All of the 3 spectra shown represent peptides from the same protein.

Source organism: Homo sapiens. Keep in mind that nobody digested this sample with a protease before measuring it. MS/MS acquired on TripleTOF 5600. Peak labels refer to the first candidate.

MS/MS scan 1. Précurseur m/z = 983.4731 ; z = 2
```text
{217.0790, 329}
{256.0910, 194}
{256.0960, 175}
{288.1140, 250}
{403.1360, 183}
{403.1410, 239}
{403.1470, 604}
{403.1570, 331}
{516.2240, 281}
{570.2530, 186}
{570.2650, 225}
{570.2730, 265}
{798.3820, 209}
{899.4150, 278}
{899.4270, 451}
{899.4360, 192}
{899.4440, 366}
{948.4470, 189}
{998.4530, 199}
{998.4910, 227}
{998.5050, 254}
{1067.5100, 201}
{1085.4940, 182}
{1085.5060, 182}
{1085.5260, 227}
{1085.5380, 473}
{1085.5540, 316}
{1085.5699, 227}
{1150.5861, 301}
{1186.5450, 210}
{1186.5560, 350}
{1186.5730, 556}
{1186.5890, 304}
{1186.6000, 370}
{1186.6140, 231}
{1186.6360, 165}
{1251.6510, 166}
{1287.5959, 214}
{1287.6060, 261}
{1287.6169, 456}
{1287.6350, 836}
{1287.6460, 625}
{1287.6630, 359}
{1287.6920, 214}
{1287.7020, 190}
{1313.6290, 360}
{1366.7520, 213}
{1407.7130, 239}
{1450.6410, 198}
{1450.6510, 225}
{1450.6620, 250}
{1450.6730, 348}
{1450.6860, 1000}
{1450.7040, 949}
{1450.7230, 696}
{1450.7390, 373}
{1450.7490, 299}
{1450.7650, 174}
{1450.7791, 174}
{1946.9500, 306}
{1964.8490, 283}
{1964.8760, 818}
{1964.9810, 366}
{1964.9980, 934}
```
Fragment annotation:
570.2650: y4
798.3820: y6
899.4270: y7
998.4910: y8
1085.5260: y9
1186.5730: y10
1287.6169: y11
1450.6860: y12
217.0790: b2
403.1470: b4
516.2240: b5
256.0910: b3-18
Suggested sequence: DTGEIYTTSVTLDREEH
How sure: high

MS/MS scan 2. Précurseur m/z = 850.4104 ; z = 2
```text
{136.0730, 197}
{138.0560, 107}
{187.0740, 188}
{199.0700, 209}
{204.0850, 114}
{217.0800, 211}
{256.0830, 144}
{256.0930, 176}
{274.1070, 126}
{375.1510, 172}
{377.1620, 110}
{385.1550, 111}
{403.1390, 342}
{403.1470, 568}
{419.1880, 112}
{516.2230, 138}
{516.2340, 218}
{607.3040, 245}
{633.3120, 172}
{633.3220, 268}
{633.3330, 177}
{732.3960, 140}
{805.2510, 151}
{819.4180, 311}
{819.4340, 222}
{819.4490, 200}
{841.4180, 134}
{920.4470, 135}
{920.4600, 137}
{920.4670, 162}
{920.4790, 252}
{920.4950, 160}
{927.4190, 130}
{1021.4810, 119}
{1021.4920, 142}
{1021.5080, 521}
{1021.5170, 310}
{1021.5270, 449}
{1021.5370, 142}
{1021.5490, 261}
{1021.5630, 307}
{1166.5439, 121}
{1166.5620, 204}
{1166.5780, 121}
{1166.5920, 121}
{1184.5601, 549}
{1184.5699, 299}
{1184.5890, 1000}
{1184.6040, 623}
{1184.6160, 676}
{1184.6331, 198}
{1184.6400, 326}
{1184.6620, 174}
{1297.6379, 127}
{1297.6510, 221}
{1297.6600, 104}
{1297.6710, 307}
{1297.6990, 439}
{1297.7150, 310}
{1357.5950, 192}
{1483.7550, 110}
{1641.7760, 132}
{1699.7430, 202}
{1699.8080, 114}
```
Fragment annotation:
419.1880: y3
633.3220: y5
732.3960: y6
819.4180: y7
920.4670: y8
1021.5170: y9
1184.5699: y10
1297.6600: y11
1483.7550: y13
217.0800: b2
274.1070: b3
403.1470: b4
516.2340: b5
1166.5620: y10-18
199.0700: b2-18
256.0930: b3-18
375.1510: a4
841.4180: precursor-18(2+)
1699.8080: precursor
136.0730: immonium Y
Suggested sequence: DTGEIYTTSVTLDRE
How sure: high

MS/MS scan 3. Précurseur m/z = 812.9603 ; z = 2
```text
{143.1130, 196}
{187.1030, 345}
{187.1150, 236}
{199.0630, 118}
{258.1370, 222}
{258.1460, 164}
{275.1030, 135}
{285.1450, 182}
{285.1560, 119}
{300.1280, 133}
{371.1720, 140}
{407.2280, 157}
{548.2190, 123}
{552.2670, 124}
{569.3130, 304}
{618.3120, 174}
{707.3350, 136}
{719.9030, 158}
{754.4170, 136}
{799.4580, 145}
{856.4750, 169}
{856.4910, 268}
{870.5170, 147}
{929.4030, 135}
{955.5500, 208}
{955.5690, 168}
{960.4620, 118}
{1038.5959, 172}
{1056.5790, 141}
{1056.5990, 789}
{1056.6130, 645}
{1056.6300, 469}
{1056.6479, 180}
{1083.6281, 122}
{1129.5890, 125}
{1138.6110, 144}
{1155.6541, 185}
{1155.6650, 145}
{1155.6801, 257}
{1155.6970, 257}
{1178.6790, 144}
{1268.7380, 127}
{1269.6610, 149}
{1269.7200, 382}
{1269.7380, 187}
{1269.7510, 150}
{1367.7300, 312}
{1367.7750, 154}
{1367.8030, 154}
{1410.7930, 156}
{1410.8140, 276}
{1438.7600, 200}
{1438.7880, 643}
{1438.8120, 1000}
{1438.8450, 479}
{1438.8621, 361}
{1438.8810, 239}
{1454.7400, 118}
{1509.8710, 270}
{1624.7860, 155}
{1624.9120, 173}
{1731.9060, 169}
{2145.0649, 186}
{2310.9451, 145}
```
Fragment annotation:
187.1030: y2
258.1460: y3
856.4910: y8
955.5500: y9
1056.5990: y10
1155.6801: y11
1269.7200: y12
569.3130: b6
1367.7750: b13
1438.8120: b14
719.9030: b14(2+)
1038.5959: y10-18
552.2670: b6-17
1138.6110: b11-17
143.1130: a2
1410.8140: a14
1624.9120: precursor
285.1560: int(VGQ)
300.1280: int(GQN)
Suggested sequence: AVGQNVTVTERVLAPA
How sure: high

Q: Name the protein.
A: Desmoglein-2 (DSG2, Q14126).

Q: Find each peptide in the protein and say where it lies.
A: DTGEIYTTSVTLDRE (216-230), DTGEIYTTSVTLDREEH (216-232), AVGQNVTVTERVLAPA (1039-1054).

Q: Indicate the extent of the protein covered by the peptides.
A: 33 of 1118 residues (3%).